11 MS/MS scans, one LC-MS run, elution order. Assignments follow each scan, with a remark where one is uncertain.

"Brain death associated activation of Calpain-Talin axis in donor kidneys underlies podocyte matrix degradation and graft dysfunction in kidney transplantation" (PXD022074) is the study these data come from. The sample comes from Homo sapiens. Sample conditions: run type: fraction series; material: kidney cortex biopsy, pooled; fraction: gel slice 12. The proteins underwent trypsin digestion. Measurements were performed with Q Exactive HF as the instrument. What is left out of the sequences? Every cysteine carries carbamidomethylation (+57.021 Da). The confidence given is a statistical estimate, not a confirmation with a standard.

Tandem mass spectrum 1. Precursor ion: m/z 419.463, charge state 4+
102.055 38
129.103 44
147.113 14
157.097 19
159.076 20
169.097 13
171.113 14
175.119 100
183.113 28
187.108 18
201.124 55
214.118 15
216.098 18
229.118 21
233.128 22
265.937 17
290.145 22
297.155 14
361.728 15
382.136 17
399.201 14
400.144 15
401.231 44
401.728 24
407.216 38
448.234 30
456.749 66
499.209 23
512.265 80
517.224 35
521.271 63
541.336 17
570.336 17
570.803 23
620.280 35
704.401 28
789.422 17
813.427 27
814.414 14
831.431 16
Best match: VGGTSDVEVNEKK(+42.01)DR
Certainty: 20%
Other possibilities: VGGTSDVEVNEK(+42.01)KDR (15%)
Fragment annotation (best match): 102.055 imm(E), 129.103 a2, 157.097 b2, 159.076 int. GT, 175.119 y1, 201.124 int. VE-CO, 214.118 b3, 216.098 int. GGT, 229.118 int. VE, 290.145 y2, 297.155 b4-H2O, 407.216 y6-H2O²⁺, 456.749 y7-H2O²⁺, 499.209 b6-H2O, 517.224 b6, 521.271 y8-H2O²⁺, 570.336 y4-H2O, 570.803 y9-H2O²⁺, 813.427 y6-H2O, 814.414 y6-NH3, 831.431 y6

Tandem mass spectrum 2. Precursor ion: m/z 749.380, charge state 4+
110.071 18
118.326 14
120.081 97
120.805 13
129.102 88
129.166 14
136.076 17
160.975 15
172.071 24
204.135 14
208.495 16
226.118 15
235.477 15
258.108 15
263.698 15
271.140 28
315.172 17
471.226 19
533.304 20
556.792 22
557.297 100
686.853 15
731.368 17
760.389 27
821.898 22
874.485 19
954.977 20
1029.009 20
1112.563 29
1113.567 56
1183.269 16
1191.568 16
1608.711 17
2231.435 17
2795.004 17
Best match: unidentified

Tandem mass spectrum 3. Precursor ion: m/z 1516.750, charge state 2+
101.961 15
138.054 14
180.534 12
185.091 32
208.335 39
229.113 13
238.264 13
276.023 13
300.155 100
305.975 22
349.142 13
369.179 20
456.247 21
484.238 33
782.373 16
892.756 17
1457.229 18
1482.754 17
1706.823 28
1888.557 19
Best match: QVVEYYASQGISPGAPRPCTLATTPSPSP selected as M+1
Certainty: 60%
Fragment annotation: 185.091 y2-H2O, 300.155 y3, 369.179 y4-H2O, 456.247 b4, 484.238 y5, 782.373 b6, 1706.823 y17

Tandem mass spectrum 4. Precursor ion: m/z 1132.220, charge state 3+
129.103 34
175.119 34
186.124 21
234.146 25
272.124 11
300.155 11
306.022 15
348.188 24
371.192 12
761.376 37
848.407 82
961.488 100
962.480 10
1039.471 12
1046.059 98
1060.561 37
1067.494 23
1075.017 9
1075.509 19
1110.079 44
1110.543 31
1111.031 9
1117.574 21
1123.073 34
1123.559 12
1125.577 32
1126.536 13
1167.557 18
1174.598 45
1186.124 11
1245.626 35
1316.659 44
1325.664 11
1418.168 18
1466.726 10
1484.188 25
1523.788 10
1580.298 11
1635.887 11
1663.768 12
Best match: GKELMWNFRELSENSQQAANVLSGACGLQR selected as M+1
Certainty: 80%
Fragment annotation: 175.119 y1, 186.124 b2, 761.376 y7, 848.407 y8, 961.488 y9, 1060.561 y10, 1075.017 b18²⁺, 1110.543 b19²⁺, 1167.557 b20²⁺, 1174.598 y11, 1245.626 y12, 1316.659 y13, 1418.168 y25²⁺

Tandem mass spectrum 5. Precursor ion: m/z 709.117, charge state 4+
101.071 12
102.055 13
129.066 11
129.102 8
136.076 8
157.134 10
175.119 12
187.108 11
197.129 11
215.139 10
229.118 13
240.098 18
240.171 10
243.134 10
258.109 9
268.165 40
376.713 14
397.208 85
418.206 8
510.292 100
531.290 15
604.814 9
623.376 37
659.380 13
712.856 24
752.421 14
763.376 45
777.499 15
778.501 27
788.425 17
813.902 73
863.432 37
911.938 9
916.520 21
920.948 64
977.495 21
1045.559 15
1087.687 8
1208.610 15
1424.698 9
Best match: (+26.02)-IQEIIEQLDVTTSEYEKEKLNER
Certainty: 90%
Backbone bonds with an ion: 19 of 22
Fragment annotation: 101.071 imm(Q), 102.055 imm(E), 136.076 imm(Y), 175.119 y1, 215.139 int. EI-CO, 229.118 int. LD, 240.098 int. QE-H2O, 240.171 a2, 243.134 int. EI, 258.109 int. QE, 268.165 b2, 397.208 b3, 418.206 y3, 510.292 b4, 531.290 y4, 604.814 y9²⁺, 623.376 b5, 659.380 y5, 712.856 y11²⁺, 752.421 b6, 763.376 y12²⁺, 788.425 y6, 813.902 y13²⁺, 863.432 y14²⁺, 911.938 y15-H2O²⁺, 916.520 y7, 920.948 y15²⁺, 977.495 y16²⁺, 1045.559 y8, 1424.698 y11

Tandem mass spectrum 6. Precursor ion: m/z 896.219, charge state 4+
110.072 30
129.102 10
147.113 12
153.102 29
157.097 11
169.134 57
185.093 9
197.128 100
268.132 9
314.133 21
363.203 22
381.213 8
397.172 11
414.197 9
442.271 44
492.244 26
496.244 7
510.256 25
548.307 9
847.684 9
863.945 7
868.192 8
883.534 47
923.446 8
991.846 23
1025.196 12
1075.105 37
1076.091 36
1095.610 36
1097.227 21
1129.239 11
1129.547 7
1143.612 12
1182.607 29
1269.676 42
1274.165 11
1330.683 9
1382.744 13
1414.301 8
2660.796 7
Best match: (+26.02)-IGPSEVENALMEHPAVVETAVISSPDPVRGEVVK
Certainty: 40%
Fragment annotation: 110.072 imm(H), 129.102 y1-H2O, 147.113 y1, 157.097 int. PS-CO, 169.134 a2, 185.093 int. PS, 197.128 b2, 314.133 int. PSE, 363.203 b4-H2O, 381.213 b4, 397.172 int. SPDP, 414.197 int. VENA, 442.271 y8²⁺, 492.244 b5-H2O, 510.256 b5, 548.307 y10²⁺, 883.534 y8, 923.446 b9, 991.846 y28³⁺, 1075.105 y21²⁺, 1095.610 y10, 1129.239 y32³⁺, 1143.612 y22²⁺, 1269.676 y12, 1382.744 y13

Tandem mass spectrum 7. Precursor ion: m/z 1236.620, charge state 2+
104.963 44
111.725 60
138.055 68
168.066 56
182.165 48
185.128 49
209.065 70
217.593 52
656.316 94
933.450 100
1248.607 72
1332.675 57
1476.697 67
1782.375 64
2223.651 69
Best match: AIVAGDEVIQEVDTVASE(+14.02)CPSLR
Certainty: 35%
Fragment annotation: 185.128 b2, 656.316 b7, 933.450 y8, 1248.607 y11, 1476.697 y13

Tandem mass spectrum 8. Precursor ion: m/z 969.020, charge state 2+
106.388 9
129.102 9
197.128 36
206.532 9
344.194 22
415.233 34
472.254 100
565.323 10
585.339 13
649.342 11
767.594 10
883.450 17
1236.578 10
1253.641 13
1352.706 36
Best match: (+26.02)-LGFAGLVQEISFGTTKDK
Certainty: 40%
Fragment annotation: 129.102 y1-H2O, 197.128 b2, 344.194 b3, 415.233 b4, 472.254 b5, 585.339 b6, 883.450 y8, 1253.641 y11, 1352.706 y12

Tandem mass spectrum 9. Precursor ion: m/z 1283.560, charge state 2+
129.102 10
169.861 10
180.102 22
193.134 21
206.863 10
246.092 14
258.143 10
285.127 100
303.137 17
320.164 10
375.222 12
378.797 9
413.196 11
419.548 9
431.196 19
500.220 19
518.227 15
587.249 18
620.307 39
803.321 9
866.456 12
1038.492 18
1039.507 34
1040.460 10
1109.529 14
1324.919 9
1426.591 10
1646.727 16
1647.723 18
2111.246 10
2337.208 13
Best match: (+42.01)-IM(+15.99)QSSSEVGYDAMAGDFVNMVEK
Certainty: 40%
Fragment annotation: 129.102 y1-H2O, 246.092 int. NM, 258.143 y2-H2O, 285.127 b2-H2O, 303.137 b2, 375.222 y3, 431.196 b3, 500.220 b4-H2O, 518.227 b4, 587.249 b5-H2O, 620.307 y5, 803.321 b7-H2O, 1038.492 y9, 1109.529 y10, 1646.727 y15, 1647.723 y15+i

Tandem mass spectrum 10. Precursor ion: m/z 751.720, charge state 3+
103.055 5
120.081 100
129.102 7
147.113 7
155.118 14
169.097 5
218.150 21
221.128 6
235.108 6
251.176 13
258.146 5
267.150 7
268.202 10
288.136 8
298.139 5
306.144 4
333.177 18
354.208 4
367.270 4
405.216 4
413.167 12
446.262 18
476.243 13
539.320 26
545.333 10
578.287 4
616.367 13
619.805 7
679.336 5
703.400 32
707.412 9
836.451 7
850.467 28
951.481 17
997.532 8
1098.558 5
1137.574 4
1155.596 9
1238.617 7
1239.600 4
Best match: (+26.02)-IKVGDPAEDFGTFFSAVIDAK
Certainty: 85%
Backbone bonds with an ion: 17 of 20
Fragment annotation: 120.081 imm(F), 129.102 y1-H2O, 147.113 y1, 169.097 int. PA, 218.150 y2, 235.108 int. FS, 251.176 b2-NH3, 258.146 int. SAV, 268.202 b2, 288.136 int. FGT-H2O, 298.139 int. PAE, 306.144 int. FGT, 333.177 y3, 354.208 b7²⁺, 367.270 b3, 405.216 int. FSAV, 413.167 int. DPAE, 446.262 y4, 476.243 b9²⁺, 539.320 b5, 545.333 y5, 578.287 b11²⁺, 616.367 y6, 619.805 b12-H2O²⁺, 703.400 y7, 707.412 b7, 836.451 b8, 850.467 y8, 951.481 b9, 997.532 y9, 1098.558 b10, 1155.596 y11, 1238.617 b12-H2O, 1239.600 b12-NH3

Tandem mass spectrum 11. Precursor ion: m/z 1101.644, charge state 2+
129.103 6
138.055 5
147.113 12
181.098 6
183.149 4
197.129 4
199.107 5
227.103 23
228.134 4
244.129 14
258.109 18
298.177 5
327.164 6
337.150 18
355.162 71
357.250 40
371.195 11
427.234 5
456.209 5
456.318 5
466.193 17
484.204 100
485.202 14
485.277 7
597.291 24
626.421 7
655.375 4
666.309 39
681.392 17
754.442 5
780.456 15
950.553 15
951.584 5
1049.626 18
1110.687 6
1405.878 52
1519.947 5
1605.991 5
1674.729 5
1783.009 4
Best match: (+26.02)-EAQELSLPVVGSQLVGLVPLK
Certainty: 90%
Backbone bonds with an ion: 10 of 20
Fragment annotation: 129.103 y1-H2O, 147.113 y1, 197.129 int. PV, 199.107 a2, 227.103 b2, 244.129 int. VGS, 258.109 int. QE, 298.177 int. SLP, 327.164 a3, 337.150 b3-H2O, 355.162 b3, 357.250 y3, 371.195 int. QEL, 456.209 a4, 456.318 y4, 466.193 b4-H2O, 484.204 b4, 597.291 b5, 626.421 y6, 666.309 b6-H2O, 1110.687 y11, 1405.878 y14, 1605.991 y16